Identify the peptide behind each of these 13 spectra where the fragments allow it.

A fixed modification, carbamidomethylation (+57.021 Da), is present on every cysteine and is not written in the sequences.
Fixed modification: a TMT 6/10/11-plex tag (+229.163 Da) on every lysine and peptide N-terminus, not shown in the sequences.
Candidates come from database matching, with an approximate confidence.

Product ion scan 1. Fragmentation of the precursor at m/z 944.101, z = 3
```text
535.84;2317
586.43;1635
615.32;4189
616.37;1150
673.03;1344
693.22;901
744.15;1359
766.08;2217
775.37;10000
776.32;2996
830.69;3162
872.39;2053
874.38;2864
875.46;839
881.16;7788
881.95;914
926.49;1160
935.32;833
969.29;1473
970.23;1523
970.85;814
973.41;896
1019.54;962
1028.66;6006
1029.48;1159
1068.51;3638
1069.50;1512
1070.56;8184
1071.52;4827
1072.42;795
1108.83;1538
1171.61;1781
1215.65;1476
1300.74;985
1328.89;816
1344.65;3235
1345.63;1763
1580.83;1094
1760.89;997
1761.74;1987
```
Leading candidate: TSECDFVFEWETPVVCPDEVR - high, 99%
Monoisotopic mass: 2829.2829 Da | Species: Homo sapiens | Residues the ladder does not order: T1-V7, P17-V20
Marked peaks:
  535.84 y9^2+
  586.43 y10^2+
  615.32 y5
  616.37 y5 isotope
  673.03 b9^2+
  744.15 y12^2+
  766.08 b10^2+
  775.37 y6
  776.32 y6 isotope
  830.69 b11^2+
  874.38 y7
  875.46 y7 isotope
  881.16 b12^2+
  970.23 b14-H2O^2+
  973.41 y8
  1019.54 b15-H2O^2+
  1028.66 b15^2+
  1068.51 b7
  1069.50 b7 isotope
  1070.56 y9
  1071.52 y9 isotope
  1108.83 b16^2+
  1171.61 y10
  1215.65 b8
  1300.74 y11
  1328.89 b20^2+
  1344.65 b9
  1345.63 b9 isotope
  1760.89 b12

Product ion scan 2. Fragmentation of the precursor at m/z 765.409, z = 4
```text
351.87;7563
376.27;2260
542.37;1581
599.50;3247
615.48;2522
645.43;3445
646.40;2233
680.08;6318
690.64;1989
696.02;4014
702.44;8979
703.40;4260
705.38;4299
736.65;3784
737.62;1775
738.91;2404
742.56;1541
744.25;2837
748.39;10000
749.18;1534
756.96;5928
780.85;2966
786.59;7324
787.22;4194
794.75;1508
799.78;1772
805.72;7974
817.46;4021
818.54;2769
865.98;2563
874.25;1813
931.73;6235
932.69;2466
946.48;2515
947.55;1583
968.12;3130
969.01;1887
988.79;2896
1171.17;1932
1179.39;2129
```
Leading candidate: KDQVTAQEIFQDNHEDGPTAK - high, 99%
Monoisotopic mass: 3057.5976 Da | Species: Homo sapiens | Residues the ladder does not order: K1-Q7, F10-Q11, D16-G17, P18-A20
Marked peaks:
  351.87 b2^2+ or y5^2+
  376.27 y1
  542.37 y8^2+ or b6-H2O^2+
  599.50 y9^2+
  615.48 b7^2+
  645.43 y4
  680.08 b8^2+
  702.44 y5 or b2
  705.38 b14^3+
  736.65 b9^2+
  748.39 b15^3+
  786.59 y19^3+ or b16^3+
  794.75 y12^2+
  805.72 b17^3+
  817.46 y6
  874.25 b11^2+
  931.73 b12^2+
  946.48 y7
  947.55 y7 isotope
  988.79 b13^2+
  1179.39 b16^2+ or y19^2+

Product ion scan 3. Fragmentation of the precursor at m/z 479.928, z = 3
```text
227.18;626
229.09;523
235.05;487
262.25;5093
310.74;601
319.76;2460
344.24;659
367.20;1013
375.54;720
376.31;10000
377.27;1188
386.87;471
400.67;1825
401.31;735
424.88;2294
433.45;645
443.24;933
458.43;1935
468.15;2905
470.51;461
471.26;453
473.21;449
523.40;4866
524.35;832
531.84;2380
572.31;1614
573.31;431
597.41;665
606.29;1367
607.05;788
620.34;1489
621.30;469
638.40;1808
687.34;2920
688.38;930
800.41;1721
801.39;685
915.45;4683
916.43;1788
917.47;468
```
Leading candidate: DLDNLDM(ox)K - low, 55%; else DLDNDLM(ox)K - very low, 20%
Two adjacent residues could be the other way round.
Marked peaks, taking the likeliest candidate:
  262.25 y2^2+
  319.76 y3^2+
  344.24 b4^2+
  367.20 y4-H2O^2+
  376.31 y1
  377.27 y1 isotope
  400.67 b5^2+
  433.45 y5^2+
  458.43 b6^2+ or b2
  523.40 y2
  524.35 y2 isotope
  531.84 b7^2+
  620.34 y3-H2O
  638.40 y3
  687.34 b4
  688.38 b4 isotope
  800.41 b5
  801.39 b5 isotope
  915.45 b6
  916.43 b6 isotope

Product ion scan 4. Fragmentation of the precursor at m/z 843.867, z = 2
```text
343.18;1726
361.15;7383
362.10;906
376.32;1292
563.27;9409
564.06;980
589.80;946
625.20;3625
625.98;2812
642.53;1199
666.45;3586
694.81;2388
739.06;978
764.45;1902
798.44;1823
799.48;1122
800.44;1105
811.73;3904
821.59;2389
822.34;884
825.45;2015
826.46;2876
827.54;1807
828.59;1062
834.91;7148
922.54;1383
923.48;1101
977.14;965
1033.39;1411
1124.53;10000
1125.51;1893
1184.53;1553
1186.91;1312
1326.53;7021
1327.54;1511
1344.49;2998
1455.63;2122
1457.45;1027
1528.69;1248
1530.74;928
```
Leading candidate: LCTCGTSDSDEGR - high, 99%
Monoisotopic mass: 1685.7188 Da | Species: Homo sapiens | Residues the ladder does not order: T3-C4, S7-D8, S9-D10, G12-R13
Marked peaks:
  343.18 b1 or y3-H2O
  361.15 y3
  362.10 y3 isotope
  563.27 y5
  764.45 b4
  821.59 b5
  834.91 parent-H2O^2+
  922.54 b6
  1124.53 b8
  1125.51 b8 isotope
  1184.53 y11
  1326.53 b10
  1327.54 b10 isotope
  1344.49 y12
  1455.63 b11

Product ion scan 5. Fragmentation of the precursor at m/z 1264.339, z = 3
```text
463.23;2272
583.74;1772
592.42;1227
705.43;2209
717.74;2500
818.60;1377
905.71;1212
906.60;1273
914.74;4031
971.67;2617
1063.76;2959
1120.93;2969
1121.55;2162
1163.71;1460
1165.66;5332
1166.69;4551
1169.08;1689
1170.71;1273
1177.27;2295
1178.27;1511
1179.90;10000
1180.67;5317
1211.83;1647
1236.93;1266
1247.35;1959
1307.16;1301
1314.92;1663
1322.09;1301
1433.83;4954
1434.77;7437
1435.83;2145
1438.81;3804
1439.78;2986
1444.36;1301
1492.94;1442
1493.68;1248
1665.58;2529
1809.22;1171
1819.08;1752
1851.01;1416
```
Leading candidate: TGQEYKPGNPPAEIGQNISSNSSASILESK - fairly high, 90%
Monoisotopic mass: 3789.9993 Da | Species: Homo sapiens | Residues the ladder does not order: T1-K6, P7-G8, P10-E13, G15-N17, S19-A24, S29-K30
Marked peaks:
  463.23 y2
  583.74 b6^2+
  592.42 y3
  705.43 y4
  717.74 b9^2+
  818.60 y5
  905.71 y6
  914.74 b13^2+
  1063.76 y8 or b16^2+
  1120.93 b17^2+
  1165.66 b6
  1166.69 b6 isotope
  1170.71 y21-H2O^2+
  1177.27 b18^2+
  1179.90 y21^2+
  1211.83 b19-H2O^2+
  1236.93 y22^2+
  1433.83 b9
  1434.77 b24-H2O^2+
  1438.81 y12
  1439.78 y12 isotope
  1851.01 y16

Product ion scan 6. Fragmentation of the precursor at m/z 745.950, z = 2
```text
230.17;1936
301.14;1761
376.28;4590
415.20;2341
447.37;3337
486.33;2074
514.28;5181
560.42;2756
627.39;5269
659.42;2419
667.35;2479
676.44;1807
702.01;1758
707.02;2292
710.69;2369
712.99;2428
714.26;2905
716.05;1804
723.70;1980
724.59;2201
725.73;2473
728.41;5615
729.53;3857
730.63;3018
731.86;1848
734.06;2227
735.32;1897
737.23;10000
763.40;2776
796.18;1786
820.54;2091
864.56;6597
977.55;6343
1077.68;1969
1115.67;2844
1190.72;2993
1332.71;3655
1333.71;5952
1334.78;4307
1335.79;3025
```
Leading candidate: ANVITSTQAK - high, 99%
Monoisotopic mass: 1489.8870 Da | Species: Homo sapiens | Residues the ladder does not order: T7-Q8
Marked peaks:
  301.14 b1
  376.28 y1
  415.20 b2
  447.37 y2
  486.33 a3
  514.28 b3
  627.39 b4
  659.42 y4-NH3
  676.44 y4
  728.41 b5
  737.23 parent-H2O^2+
  763.40 y5
  864.56 y6
  977.55 y7
  1115.67 b9
  1190.72 y9

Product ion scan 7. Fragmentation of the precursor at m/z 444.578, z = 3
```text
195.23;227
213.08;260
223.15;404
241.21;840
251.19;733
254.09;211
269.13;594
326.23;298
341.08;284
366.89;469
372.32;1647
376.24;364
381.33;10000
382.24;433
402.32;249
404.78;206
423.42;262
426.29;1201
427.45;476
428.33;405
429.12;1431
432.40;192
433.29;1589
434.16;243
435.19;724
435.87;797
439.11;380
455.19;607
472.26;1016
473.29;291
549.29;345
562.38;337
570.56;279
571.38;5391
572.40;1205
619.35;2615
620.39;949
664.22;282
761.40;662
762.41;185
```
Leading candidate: LEVPDM(ox)NIR - fairly high, 95%
Monoisotopic mass: 1330.7118 Da | Species: Homo sapiens | Residues the ladder does not order: L1-E2, N7-R9
Marked peaks:
  372.32 y6-H2O^2+
  381.33 y6^2+
  402.32 y3
  472.26 b2
  473.29 b2 isotope
  549.29 y4
  571.38 b3
  572.40 b3 isotope
  664.22 y5
  761.40 y6
  762.41 y6 isotope

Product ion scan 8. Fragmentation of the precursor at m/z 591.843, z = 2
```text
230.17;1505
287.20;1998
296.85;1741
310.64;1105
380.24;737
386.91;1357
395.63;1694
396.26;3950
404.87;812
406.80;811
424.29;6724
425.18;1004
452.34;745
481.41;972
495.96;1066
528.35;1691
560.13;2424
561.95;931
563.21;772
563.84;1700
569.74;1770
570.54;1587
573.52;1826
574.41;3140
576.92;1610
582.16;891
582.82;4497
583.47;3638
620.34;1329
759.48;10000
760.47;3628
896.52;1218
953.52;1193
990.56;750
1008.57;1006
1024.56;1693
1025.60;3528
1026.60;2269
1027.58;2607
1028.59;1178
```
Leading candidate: GHPVSTLSR - high, 99%
Monoisotopic mass: 1181.6720 Da | Species: Homo sapiens | Residues the ladder does not order: P3-V4, S5-T6, L7-S8
Marked peaks:
  287.20 b1
  380.24 y7^2+
  396.26 a2
  404.87 b6^2+
  424.29 b2
  425.18 b2 isotope
  452.34 b7-H2O^2+
  563.21 y5
  582.82 parent-H2O^2+
  620.34 b4
  759.48 y7
  760.47 y7 isotope
  896.52 y8
  990.56 b8-H2O
  1008.57 b8

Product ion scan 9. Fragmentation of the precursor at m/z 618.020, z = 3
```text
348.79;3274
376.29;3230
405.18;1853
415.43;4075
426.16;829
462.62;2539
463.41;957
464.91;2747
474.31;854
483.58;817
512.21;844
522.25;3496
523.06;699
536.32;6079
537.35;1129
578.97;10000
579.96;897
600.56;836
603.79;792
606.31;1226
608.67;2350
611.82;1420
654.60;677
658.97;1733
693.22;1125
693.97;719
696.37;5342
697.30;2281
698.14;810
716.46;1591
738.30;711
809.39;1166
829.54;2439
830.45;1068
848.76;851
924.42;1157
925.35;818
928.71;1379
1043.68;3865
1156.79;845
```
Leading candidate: YIPLIVDICCK - high, 99%
Monoisotopic mass: 1851.0404 Da | Species: Homo sapiens | Residues the ladder does not order: Y1-L4
Marked peaks:
  348.79 y3^2+
  376.29 y1
  405.18 y4^2+
  415.43 b5^2+
  462.62 y5^2+
  464.91 b6^2+
  512.21 y6^2+
  522.25 b7^2+
  536.32 y2
  537.35 y2 isotope
  578.97 b8^2+
  658.97 b9^2+
  696.37 y3
  697.30 y3 isotope
  716.46 b4
  809.39 y4
  829.54 b5
  830.45 b5 isotope
  924.42 y5
  925.35 y5 isotope
  928.71 b6
  1043.68 b7
  1156.79 b8

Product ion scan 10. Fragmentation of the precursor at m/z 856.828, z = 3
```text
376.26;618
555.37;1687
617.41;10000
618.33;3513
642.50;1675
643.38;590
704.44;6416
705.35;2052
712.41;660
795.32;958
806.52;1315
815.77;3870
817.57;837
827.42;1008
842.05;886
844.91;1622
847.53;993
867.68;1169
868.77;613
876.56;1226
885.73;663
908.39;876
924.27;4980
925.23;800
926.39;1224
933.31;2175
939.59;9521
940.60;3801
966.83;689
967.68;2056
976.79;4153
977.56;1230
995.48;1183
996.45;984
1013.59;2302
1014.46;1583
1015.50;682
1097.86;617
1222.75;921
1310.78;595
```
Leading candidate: VLLSPSIPSVGQDQTLSPGSK - fairly high, 90%
Monoisotopic mass: 2567.4576 Da | Species: Homo sapiens | Residues the ladder does not order: V1-L3, P5-I7, P8-V10, G11-T15, P18-S20
Marked peaks:
  376.26 y1
  555.37 b3
  617.41 y4
  618.33 y4 isotope
  642.50 b4
  643.38 b4 isotope
  704.44 y5
  705.35 y5 isotope
  806.52 y14-H2O^2+
  815.77 y14^2+
  817.57 y6
  867.68 b15-H2O^2+
  876.56 b15^2+
  924.27 b16-H2O^2+
  933.31 b16^2+
  939.59 b7
  940.60 b7 isotope
  967.68 b17-H2O^2+
  976.79 b17^2+
  1222.75 b10

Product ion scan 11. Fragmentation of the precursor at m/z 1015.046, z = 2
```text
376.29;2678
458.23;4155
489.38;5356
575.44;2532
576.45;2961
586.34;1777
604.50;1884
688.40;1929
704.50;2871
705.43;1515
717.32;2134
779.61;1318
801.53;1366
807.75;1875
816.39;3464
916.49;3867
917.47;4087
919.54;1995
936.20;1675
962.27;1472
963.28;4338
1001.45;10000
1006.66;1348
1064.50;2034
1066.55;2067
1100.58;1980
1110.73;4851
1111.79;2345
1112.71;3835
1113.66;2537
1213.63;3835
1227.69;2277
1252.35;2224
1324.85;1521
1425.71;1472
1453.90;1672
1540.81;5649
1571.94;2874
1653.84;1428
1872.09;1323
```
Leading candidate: LDQMVFFWEDIK - high, 99%
Monoisotopic mass: 2028.0796 Da | Species: Homo sapiens | Residues the ladder does not order: L1-D2, W8-E9
Marked peaks:
  376.29 y1
  458.23 b2
  489.38 y2
  586.34 b3
  604.50 y3
  717.32 b4
  816.39 b5
  919.54 y5
  963.28 b6
  1066.55 y6
  1110.73 b7
  1111.79 b7 isotope
  1213.63 y7
  1425.71 b9
  1540.81 b10
  1571.94 y10
  1653.84 b11

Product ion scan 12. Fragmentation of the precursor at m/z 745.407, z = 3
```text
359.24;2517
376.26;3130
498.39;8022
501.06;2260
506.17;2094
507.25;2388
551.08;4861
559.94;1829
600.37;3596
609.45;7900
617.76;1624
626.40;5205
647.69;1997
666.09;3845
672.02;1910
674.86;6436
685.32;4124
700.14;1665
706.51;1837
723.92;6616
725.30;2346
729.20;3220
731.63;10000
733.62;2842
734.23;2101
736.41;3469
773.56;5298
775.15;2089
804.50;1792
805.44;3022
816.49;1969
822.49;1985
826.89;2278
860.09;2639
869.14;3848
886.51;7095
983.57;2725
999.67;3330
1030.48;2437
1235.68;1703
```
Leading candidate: VQSSEMGTSVLIM(ox)QPILR - fairly high, 90%
Monoisotopic mass: 2233.2013 Da | Species: Homo sapiens | Residues the ladder does not order: V1-V10, P15-L17
Marked peaks:
  498.39 y4
  559.94 b9-H2O^2+
  609.45 b10-H2O^2+ or y5-NH3
  626.40 y5
  666.09 b11-H2O^2+
  674.86 b11^2+
  731.63 b12^2+
  773.56 y6
  860.09 b14-H2O^2+
  869.14 b14^2+
  886.51 y7
  999.67 y8
  1030.48 b17^2+
  1235.68 b10

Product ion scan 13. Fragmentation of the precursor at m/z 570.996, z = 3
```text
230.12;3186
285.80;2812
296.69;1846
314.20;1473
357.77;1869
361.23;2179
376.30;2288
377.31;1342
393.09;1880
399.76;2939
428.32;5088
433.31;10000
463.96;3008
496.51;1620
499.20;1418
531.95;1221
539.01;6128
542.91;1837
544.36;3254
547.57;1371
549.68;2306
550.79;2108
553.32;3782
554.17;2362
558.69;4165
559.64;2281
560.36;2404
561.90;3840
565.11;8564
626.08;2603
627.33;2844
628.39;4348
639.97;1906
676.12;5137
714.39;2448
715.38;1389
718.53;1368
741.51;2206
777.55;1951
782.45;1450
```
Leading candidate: MPVALGGAASGHGK - high, 99%
Monoisotopic mass: 1709.9653 Da | Species: Homo sapiens | Residues the ladder does not order: P2-A4
Marked peaks:
  285.80 y3^2+
  314.20 y4^2+
  357.77 y5^2+
  361.23 b1
  376.30 y1
  428.32 b7^2+
  433.31 y2
  463.96 b8^2+
  553.32 y3-NH3
  565.11 parent-H2O^3+
  627.33 y4 or y12^2+
  628.39 b4
  639.97 b12^2+
  676.12 y13^2+
  714.39 y5
  715.38 y5 isotope
  741.51 b5

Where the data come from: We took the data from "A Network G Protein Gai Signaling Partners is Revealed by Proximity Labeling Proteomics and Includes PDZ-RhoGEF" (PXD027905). Organism of origin: Homo sapiens. Protease for the digest: trypsin. MS instrument: Orbitrap Fusion | fragmentation: CID. Fragment m/z values are accurate only to about 0.5.